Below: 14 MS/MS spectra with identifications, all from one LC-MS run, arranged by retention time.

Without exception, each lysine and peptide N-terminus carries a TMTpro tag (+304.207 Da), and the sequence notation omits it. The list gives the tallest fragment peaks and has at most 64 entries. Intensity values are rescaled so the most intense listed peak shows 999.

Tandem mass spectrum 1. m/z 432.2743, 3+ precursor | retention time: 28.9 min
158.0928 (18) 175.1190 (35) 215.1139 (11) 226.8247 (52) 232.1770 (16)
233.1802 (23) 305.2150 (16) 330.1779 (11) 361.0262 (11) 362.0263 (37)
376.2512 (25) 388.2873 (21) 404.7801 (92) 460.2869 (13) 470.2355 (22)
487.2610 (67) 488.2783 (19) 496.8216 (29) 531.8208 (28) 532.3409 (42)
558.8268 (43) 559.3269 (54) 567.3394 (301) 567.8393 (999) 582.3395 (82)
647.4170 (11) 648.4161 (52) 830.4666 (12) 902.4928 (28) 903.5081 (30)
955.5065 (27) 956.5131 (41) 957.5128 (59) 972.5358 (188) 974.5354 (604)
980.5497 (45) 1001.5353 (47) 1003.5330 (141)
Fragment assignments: 175.1190 = y1, 487.2610 = y5, 460.2869 = y6^2, 376.2512 = b1, 404.7801 = b2^2, 496.8216 = b4^2, 532.3409 = b5^2, 158.0928 = y1-NH3, 215.1139 = y2-NH3, 470.2355 = y5-NH3, 305.2150 = whole tag
Leading candidate: AKPSAGR (confidence 0.90)
Mass error: -0.3 ppm
From protein: Bdellovibrio beta-sandwich domain-containing protein (Bd1369, Q6MN91)
Residues: 80-86
Organism: Bdellovibrio bacteriovorus

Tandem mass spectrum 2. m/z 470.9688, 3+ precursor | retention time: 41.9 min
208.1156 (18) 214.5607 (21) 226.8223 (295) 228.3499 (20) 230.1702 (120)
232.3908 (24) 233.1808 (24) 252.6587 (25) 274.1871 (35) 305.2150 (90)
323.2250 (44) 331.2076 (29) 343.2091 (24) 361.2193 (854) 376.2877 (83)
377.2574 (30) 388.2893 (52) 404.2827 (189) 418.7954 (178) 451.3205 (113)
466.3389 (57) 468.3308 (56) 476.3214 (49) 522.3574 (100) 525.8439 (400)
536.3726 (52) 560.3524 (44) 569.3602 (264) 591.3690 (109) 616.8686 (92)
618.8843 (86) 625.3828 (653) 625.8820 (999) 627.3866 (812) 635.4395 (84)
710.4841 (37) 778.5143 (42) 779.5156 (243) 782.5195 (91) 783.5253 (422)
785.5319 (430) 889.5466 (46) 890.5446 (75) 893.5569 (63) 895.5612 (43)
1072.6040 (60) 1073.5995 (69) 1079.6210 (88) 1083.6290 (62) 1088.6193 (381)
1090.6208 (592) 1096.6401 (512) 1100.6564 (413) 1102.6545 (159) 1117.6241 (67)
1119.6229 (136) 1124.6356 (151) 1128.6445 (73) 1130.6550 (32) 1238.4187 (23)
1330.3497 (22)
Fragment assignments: 274.1871 = y2, 361.2193 = y3, 404.2827 = b1, 418.7954 = b2^2, 468.3308 = b3^2, 525.8439 = b4^2, 569.3602 = b5^2, 343.2091 = y3-H2O, 560.3524 = b5-H2O^2, 376.2877 = a1, 305.2150 = whole tag
Leading candidate: VKVDSVR (confidence 0.99)
Mass error: -0.4 ppm
From protein: Large ribosomal subunit protein uL23 (rplW, Q6MJ16)
Residues: 46-52
Organism: Bdellovibrio bacteriovorus

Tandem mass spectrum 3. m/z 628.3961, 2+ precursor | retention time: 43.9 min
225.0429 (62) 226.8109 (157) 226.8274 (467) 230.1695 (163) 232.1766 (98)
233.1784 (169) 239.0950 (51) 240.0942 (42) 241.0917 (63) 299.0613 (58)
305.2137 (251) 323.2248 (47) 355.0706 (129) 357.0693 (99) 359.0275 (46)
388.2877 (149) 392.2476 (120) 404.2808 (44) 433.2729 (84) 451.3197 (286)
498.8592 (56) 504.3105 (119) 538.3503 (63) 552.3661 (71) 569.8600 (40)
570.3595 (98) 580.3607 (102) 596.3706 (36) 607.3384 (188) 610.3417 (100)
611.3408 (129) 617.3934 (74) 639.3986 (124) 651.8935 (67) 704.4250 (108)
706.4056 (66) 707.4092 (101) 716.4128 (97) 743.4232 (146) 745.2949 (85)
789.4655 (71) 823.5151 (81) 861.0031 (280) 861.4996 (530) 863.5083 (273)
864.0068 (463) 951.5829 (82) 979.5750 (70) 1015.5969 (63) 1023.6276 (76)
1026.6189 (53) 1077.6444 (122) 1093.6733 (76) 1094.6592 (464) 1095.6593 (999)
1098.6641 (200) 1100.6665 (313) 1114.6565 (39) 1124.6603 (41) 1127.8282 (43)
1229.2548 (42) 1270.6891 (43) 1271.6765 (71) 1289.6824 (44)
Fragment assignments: 451.3197 = y1, 552.3661 = y2, 639.3986 = y3, 823.5151 = y5, 433.2729 = b2, 504.3105 = b3, 617.3934 = b4, 704.4250 = b5, 305.2137 = whole tag
Leading candidate: GAALSTK (confidence 0.90)
Mass error: -1.3 ppm
From protein: Lipoprotein (Bd0773, Q6MPS1)
Residues: 30-36
Organism: Bdellovibrio bacteriovorus

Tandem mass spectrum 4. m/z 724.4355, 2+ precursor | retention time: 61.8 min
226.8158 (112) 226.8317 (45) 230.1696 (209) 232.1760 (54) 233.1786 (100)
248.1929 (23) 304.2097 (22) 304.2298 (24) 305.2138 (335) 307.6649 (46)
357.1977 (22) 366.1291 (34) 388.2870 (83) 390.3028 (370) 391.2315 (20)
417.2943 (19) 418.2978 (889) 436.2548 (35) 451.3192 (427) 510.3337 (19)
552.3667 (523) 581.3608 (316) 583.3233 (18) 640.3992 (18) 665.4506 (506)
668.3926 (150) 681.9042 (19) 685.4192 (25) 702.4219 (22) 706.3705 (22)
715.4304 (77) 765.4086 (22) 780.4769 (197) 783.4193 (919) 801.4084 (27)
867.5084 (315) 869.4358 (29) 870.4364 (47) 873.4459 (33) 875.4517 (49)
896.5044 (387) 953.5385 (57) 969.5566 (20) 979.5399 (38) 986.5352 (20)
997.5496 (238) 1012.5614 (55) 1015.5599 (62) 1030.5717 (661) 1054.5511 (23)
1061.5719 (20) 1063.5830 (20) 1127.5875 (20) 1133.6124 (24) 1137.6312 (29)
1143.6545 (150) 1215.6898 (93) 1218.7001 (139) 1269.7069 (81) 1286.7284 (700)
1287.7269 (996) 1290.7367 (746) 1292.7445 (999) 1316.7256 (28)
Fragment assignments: 451.3192 = y1, 552.3667 = y2, 665.4506 = y3, 780.4769 = y4, 867.5084 = y5, 1030.5717 = y6, 418.2978 = b1, 581.3608 = b2, 668.3926 = b3, 783.4193 = b4, 896.5044 = b5, 997.5496 = b6, 1012.5614 = y6-H2O, 765.4086 = b4-H2O, 979.5399 = b6-H2O, 390.3028 = a1, 640.3992 = a3, 969.5566 = a6, 715.4304 = p-H2O^2, 366.1291 = internal YSD, 305.2138 = whole tag
Leading candidate: IYSDITK (confidence 0.99)
Mass error: -1.0 ppm
From protein: cysteine synthase (Bd1710, Q6MMC6)
Residues: 3-9
Organism: Bdellovibrio bacteriovorus

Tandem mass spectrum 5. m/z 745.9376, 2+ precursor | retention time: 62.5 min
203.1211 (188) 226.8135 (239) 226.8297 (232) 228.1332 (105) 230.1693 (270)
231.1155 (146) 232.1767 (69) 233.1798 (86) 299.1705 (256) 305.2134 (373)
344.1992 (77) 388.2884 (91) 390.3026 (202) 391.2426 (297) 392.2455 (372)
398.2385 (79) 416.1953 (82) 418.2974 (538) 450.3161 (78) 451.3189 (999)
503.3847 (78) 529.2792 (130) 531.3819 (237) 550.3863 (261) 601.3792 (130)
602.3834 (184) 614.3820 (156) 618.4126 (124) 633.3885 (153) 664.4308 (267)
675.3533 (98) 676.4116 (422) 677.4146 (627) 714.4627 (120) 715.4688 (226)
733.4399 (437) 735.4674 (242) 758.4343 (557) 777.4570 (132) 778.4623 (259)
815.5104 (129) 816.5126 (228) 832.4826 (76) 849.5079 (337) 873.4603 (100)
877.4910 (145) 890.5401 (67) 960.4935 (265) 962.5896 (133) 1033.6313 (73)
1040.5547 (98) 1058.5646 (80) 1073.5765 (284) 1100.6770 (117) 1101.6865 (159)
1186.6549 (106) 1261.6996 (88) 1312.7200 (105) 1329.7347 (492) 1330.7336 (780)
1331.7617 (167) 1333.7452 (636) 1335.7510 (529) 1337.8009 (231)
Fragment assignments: 451.3189 = y1, 614.3820 = y2, 758.4343 = y4, 873.4603 = y5, 960.4935 = y6, 1073.5765 = y7, 418.2974 = b1, 531.3819 = b2, 618.4126 = b3, 733.4399 = b4, 877.4910 = b6, 1040.5547 = b7, 390.3026 = a1, 503.3847 = a2, 305.2134 = whole tag
Leading candidate: LLSDGSYK (confidence 0.99)
Mass error: -2.1 ppm
From protein: Uncharacterized protein (Bd1260, Q6MNJ3)
Residues: 120-127
Organism: Bdellovibrio bacteriovorus

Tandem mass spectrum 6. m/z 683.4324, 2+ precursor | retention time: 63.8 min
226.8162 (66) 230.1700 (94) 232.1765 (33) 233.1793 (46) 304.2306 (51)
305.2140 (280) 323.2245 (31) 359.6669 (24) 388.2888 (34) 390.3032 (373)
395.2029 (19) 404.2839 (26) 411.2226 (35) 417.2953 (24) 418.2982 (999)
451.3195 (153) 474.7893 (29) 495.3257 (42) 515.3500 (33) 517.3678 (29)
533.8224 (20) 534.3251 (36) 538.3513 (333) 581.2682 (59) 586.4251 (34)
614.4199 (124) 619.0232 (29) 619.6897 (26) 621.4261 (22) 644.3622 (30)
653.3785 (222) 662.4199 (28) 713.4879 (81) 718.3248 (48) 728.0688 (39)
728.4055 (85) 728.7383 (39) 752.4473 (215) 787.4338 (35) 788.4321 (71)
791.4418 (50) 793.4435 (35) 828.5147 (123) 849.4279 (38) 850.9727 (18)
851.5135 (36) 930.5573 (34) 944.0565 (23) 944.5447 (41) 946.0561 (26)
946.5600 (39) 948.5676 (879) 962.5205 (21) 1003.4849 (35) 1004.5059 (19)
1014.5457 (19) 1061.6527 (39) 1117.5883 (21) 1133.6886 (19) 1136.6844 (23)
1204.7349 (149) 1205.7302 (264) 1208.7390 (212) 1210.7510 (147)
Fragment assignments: 451.3195 = y1, 538.3513 = y2, 653.3785 = y3, 752.4473 = y4, 851.5135 = y5, 948.5676 = y6, 474.7893 = y6^2, 418.2982 = b1, 515.3500 = b2, 614.4199 = b3, 713.4879 = b4, 828.5147 = b5, 930.5573 = y6-H2O, 390.3032 = a1, 586.4251 = a3, 411.2226 = internal PVVD, 305.2140 = whole tag
Leading candidate: LPVVDSK (confidence 0.99)
Mass error: -1.6 ppm
From protein: Inosine-5'-monophosphate dehydrogenase (guaB, Q6MLD1)
Residues: 181-187
Organism: Bdellovibrio bacteriovorus

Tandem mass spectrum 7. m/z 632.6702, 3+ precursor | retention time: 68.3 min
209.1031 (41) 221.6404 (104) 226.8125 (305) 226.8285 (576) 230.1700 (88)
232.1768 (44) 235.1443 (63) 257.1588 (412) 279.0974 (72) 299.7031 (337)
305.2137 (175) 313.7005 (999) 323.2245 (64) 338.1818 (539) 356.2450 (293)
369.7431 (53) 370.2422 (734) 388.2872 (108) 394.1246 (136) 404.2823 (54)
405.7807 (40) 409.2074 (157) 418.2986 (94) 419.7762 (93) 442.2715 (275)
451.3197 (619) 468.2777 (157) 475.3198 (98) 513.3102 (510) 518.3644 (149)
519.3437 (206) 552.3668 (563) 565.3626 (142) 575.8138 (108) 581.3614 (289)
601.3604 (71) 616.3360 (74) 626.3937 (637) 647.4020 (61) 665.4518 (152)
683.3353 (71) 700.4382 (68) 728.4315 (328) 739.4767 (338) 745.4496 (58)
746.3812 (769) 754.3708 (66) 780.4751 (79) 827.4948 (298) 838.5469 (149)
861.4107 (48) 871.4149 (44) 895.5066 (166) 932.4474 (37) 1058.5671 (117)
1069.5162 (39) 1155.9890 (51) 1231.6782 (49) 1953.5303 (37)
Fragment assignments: 338.1818 = y2, 746.3812 = y6, 861.4107 = y7, 932.4474 = y8, 468.2777 = b1, 581.3614 = b2, 728.4315 = b3, 827.4948 = b4, 575.8138 = b7^2, 700.4382 = a3, 409.2074 = internal DPPV, 305.2137 = whole tag
Leading candidate: YIFVHADPPVDYR (confidence 0.99)
Mass error: -0.8 ppm
From protein: Uncharacterized protein (Bd3877, Q6MGP7)
Residues: 818-830
Organism: Bdellovibrio bacteriovorus
Likely interfering peptide: HALIVYDDLTK, charge 3, m/z 632.71; its peaks: 451.3197 = y1, 513.3102 = b2, 552.3668 = y2, 626.3937 = b3, 665.4518 = y3, 739.4767 = b4, 780.4751 = y4, 838.5469 = b5, 895.5066 = y5, 1058.5671 = y6

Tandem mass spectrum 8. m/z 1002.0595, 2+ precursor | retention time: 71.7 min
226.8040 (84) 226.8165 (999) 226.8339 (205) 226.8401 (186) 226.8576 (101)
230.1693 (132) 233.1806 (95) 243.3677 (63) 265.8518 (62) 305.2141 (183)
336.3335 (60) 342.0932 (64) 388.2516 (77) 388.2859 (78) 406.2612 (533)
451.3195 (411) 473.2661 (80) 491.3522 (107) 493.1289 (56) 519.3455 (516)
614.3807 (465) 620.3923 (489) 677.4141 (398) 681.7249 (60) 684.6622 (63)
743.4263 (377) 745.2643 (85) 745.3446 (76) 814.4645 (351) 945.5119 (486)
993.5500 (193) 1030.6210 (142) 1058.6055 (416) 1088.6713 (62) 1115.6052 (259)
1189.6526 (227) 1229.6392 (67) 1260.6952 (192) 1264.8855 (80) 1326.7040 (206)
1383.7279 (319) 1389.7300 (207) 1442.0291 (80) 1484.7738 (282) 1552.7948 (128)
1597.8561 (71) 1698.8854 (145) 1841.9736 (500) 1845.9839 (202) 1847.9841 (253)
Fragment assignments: 451.3195 = y1, 614.3807 = y2, 743.4263 = y3, 814.4645 = y4, 945.5119 = y5, 1115.6052 = y7, 1229.6392 = y8, 1326.7040 = y9, 1383.7279 = y10, 1484.7738 = y11, 1597.8561 = y12, 406.2612 = b1, 519.3455 = b2, 620.3923 = b3, 677.4141 = b4, 1058.6055 = b8, 1189.6526 = b9, 1260.6952 = b10, 1389.7300 = b11, 1552.7948 = b12, 491.3522 = a2, 1030.6210 = a8, 993.5500 = p-NH3^2, 305.2141 = whole tag
Leading candidate: TITGPNGLMAEYK (confidence 0.99)
Mass error: -0.5 ppm
From protein: Similar to cell wall-associated protein wapA (Bd0109, Q6MRH5)
Residues: 237-249
Organism: Bdellovibrio bacteriovorus

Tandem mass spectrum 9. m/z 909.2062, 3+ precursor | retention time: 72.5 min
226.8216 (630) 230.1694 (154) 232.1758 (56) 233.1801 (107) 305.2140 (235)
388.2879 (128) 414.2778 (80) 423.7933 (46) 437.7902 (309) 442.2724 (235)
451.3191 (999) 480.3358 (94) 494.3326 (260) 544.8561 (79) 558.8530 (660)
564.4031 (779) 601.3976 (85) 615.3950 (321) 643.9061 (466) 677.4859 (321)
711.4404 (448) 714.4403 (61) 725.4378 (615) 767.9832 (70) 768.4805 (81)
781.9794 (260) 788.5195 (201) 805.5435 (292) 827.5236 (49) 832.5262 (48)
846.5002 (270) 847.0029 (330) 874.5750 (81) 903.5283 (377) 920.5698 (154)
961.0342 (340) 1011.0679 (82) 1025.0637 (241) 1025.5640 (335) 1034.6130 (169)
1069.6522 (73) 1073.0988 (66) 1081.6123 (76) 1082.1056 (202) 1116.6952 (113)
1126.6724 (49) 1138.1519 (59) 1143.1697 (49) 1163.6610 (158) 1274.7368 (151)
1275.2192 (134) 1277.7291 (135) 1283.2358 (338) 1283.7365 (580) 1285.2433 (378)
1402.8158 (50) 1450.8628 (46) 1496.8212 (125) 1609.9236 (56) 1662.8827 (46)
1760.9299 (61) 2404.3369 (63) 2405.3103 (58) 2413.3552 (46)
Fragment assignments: 451.3191 = y1, 564.4031 = y2, 677.4859 = y3, 805.5435 = y4, 920.5698 = y5, 1034.6130 = y6, 1163.6610 = y7, 1496.8212 = y10, 442.2724 = b1, 874.5750 = b2, 437.7902 = b2^2, 494.3326 = b3^2, 1116.6952 = b4, 558.8530 = b4^2, 615.3950 = b5^2, 643.9061 = b6^2, 725.4378 = b7^2, 781.9794 = b8^2, 846.5002 = b9^2, 903.5283 = b10^2, 961.0342 = b11^2, 1025.0637 = b12^2, 1081.6123 = b13^2, 1138.1519 = b14^2, 788.5195 = y4-NH3, 1073.0988 = b13-NH3^2, 414.2778 = a1, 305.2140 = whole tag, 847.0029 = b9^2 iso1, 1025.5640 = b12^2 iso1
Leading candidate: HKIEIGYLENDQLLK (confidence 0.99)
Mass error: -1.0 ppm
From protein: ATP-dependent RNA helicase (rhlB, Q6MHS8)
Residues: 384-398
Organism: Bdellovibrio bacteriovorus

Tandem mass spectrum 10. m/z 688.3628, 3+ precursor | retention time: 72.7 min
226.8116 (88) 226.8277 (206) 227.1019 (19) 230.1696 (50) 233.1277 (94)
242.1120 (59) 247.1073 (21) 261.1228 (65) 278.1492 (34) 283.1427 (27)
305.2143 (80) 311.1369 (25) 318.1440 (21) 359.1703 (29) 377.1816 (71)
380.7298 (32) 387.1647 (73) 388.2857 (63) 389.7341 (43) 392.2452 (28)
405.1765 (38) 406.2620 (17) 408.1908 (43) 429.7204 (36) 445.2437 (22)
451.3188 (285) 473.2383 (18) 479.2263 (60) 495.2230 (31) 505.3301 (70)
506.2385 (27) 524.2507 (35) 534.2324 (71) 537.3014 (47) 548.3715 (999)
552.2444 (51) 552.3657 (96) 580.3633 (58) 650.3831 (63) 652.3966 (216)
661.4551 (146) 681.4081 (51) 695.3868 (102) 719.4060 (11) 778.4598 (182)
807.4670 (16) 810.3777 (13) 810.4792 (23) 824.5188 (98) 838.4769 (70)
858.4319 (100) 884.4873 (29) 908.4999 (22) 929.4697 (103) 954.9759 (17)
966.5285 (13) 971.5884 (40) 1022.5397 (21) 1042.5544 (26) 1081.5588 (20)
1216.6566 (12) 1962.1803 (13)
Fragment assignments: 451.3188 = y1, 552.3657 = y2, 681.4081 = y3, 778.4598 = y4, 389.7341 = y4^2, 392.2452 = b1, 505.3301 = b2, 652.3966 = b3, 838.4769 = b4, 966.5285 = b5, 1081.5588 = b6, 380.7298 = y4-H2O^2, 810.4792 = a4, 305.2143 = whole tag
Leading candidate: SLFWQDGM(+15.99)PETK (confidence 0.99)
Mass error: -1.2 ppm
From protein: Isoleucine--tRNA ligase (ileS, Q6MKX0)
Residues: 736-747
Organism: Bdellovibrio bacteriovorus

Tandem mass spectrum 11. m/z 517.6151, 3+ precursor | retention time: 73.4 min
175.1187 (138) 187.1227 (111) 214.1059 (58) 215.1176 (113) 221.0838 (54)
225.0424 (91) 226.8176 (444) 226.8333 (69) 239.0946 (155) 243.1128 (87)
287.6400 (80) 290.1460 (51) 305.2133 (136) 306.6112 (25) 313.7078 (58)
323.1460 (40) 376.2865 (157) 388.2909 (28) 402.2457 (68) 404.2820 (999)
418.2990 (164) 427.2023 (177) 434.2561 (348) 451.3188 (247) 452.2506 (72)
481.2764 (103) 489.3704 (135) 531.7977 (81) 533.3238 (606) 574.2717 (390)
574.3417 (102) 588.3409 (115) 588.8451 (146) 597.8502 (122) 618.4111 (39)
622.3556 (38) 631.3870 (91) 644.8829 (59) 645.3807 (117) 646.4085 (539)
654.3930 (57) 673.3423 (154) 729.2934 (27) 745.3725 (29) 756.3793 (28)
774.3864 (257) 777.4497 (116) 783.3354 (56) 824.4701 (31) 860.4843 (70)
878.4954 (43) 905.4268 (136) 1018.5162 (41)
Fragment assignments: 175.1187 = y1, 290.1460 = y2, 427.2023 = y3, 214.1059 = y3^2, 574.2717 = y4, 287.6400 = y4^2, 673.3423 = y5, 774.3864 = y6, 905.4268 = y7, 1018.5162 = y8, 434.2561 = b1, 533.3238 = b2, 646.4085 = b3, 777.4497 = b4, 878.4954 = b5, 756.3793 = y6-H2O, 860.4843 = b5-H2O, 618.4111 = a3, 305.2133 = whole tag
Leading candidate: EVLMTVFHDR (confidence 0.99)
Mass error: -0.8 ppm
From protein: Uncharacterized protein (Bd1847, Q6MM02)
Residues: 62-71
Organism: Bdellovibrio bacteriovorus

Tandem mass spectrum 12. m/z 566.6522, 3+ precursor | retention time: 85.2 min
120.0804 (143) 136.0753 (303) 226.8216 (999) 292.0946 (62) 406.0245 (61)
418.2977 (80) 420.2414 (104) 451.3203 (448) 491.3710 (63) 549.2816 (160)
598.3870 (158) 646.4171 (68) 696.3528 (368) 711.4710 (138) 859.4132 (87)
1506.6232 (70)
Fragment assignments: 451.3203 = y1, 598.3870 = y2, 711.4710 = y3, 549.2816 = b2, 696.3528 = b3, 859.4132 = b4, 120.0804 = immonium F, 136.0753 = immonium Y
Leading candidate: EDFYQLFK (confidence 0.98)
Mass error: +1.5 ppm
From protein: Pyruvate, phosphate dikinase (ppdK, Q6MNT6)
Residues: 627-634
Organism: Bdellovibrio bacteriovorus

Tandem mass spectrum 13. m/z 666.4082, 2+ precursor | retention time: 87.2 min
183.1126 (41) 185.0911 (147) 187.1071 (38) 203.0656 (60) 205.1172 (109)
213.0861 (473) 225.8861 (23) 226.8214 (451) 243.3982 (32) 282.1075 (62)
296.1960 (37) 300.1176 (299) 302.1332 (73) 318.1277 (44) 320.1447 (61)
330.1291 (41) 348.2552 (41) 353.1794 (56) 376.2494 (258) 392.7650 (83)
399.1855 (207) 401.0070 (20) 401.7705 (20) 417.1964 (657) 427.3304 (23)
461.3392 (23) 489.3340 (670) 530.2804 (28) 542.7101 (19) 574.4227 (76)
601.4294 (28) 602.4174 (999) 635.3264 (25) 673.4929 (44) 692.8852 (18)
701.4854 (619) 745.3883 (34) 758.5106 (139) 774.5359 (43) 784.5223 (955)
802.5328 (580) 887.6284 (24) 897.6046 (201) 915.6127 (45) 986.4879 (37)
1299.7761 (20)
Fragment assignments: 205.1172 = y2, 320.1447 = y3, 417.1964 = y4, 530.2804 = y5, 376.2494 = b1, 489.3340 = b2, 602.4174 = b3, 701.4854 = b4, 802.5328 = b5, 915.6127 = b6, 187.1071 = y2-H2O, 302.1332 = y3-H2O, 399.1855 = y4-H2O, 784.5223 = b5-H2O, 897.6046 = b6-H2O, 348.2552 = a1, 461.3392 = a2, 574.4227 = a3, 673.4929 = a4, 774.5359 = a5, 185.0911 = internal PD-CO, 203.0656 = internal DS, 213.0861 = internal PD, 282.1075 = internal PDS-H2O, 300.1176 = internal PDS
Leading candidate: ALIVTIPDSV (confidence 0.99)
Mass error: -1.1 ppm
From protein: Methionine aminopeptidase (map, Q6MQ36)
Residues: 243-252
Organism: Bdellovibrio bacteriovorus

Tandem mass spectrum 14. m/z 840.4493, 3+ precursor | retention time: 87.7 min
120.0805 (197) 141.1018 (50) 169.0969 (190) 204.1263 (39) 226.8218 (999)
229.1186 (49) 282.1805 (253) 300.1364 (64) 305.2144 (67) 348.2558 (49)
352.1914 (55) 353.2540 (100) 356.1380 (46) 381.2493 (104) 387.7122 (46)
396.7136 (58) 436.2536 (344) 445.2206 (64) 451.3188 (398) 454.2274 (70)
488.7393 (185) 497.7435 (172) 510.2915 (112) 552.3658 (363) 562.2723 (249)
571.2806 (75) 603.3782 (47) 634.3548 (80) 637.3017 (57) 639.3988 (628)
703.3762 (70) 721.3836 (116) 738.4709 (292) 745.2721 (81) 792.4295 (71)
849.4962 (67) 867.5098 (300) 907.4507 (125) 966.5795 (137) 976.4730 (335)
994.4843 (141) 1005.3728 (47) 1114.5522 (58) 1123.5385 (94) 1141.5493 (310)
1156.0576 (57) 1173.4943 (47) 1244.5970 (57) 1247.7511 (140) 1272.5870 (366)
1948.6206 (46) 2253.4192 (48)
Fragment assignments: 451.3188 = y1, 552.3658 = y2, 639.3988 = y3, 738.4709 = y4, 867.5098 = y5, 966.5795 = y6, 1247.7511 = y9, 436.2536 = b1, 634.3548 = b3, 721.3836 = b4, 792.4295 = b5, 907.4507 = b6, 994.4843 = b7, 1141.5493 = b8, 1272.5870 = b9, 849.4962 = y5-H2O, 703.3762 = b4-H2O, 976.4730 = b7-H2O, 1123.5385 = b8-H2O, 1244.5970 = a9, 141.1018 = internal PA-CO, 169.0969 = internal PA, 229.1186 = internal VE, 282.1805 = internal PAL, 300.1364 = internal MPA, 381.2493 = internal PALV, 510.2915 = internal PALVE, 120.0805 = immonium F, 305.2144 = whole tag
Leading candidate: MPTSADSFMPALVEVSTK (confidence 0.99)
Mass error: -1.9 ppm
From protein: phosphoribosylaminoimidazolesuccinocarboxamide synthase (Bd3007, Q6MIY7)
Residues: 141-158
Organism: Bdellovibrio bacteriovorus

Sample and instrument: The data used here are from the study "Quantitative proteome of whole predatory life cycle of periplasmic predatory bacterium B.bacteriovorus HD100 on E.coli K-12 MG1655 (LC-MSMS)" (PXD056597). The specimen is from Bdellovibrio bacteriovorus HD100. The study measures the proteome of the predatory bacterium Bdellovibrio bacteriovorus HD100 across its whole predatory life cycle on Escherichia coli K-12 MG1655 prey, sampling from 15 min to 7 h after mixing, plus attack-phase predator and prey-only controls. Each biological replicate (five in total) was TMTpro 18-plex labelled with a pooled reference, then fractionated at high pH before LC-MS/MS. Experimental condition: strain: HD100 and K-12 MG1655; material: cell pellet; genotype: wild type; medium: Ca/HEPES buffer. Cleavage enzyme: trypsin. Measured on Orbitrap Fusion Lumos.